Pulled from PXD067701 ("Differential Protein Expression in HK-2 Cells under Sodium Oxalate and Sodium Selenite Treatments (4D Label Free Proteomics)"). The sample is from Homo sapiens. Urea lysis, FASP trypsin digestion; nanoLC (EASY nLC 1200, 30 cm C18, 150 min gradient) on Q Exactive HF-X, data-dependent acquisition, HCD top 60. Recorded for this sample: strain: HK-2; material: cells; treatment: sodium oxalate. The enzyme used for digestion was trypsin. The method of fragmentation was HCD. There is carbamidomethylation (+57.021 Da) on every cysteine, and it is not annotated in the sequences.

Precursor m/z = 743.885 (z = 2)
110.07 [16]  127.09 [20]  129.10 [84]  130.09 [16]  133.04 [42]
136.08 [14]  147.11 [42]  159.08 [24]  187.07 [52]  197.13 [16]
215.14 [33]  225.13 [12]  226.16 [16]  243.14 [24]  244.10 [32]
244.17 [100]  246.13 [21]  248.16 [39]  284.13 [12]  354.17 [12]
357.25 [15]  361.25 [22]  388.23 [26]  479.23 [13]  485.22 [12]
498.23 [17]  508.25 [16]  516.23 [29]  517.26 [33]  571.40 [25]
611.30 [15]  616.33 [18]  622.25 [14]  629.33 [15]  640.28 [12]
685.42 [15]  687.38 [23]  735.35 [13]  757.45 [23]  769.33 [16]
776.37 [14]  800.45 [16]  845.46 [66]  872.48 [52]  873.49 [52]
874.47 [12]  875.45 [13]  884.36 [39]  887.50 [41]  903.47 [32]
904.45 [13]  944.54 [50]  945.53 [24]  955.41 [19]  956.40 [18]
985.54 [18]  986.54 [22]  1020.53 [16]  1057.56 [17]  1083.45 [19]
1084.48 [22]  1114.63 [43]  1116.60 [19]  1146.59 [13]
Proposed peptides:
* DAGEGGLSLAVEGPSK [very likely, 95%]
Molecular formula: C62H103N17O25
Calculated monoisotopic mass: 1485.7311 Da
Share of listed intensity explained: 29%
Protein match: Filamin-C (FLNC, Q14315)
Precursor neutral mass: 1485.755 Da
Residues whose order the peaks leave open: D1-A2, G5-L7, G13-S15
Explained peaks:
129.10 → y1-18
130.09 → y1-17
147.11 → y1
159.08 → a2
187.07 → b2
244.10 → b3
284.13 → internal EGP
388.23 → y4
517.26 → y5
616.33 → y6
687.38 → y7
735.35 → parent-17(2+)
800.45 → y8
887.50 → y9
1114.63 → y12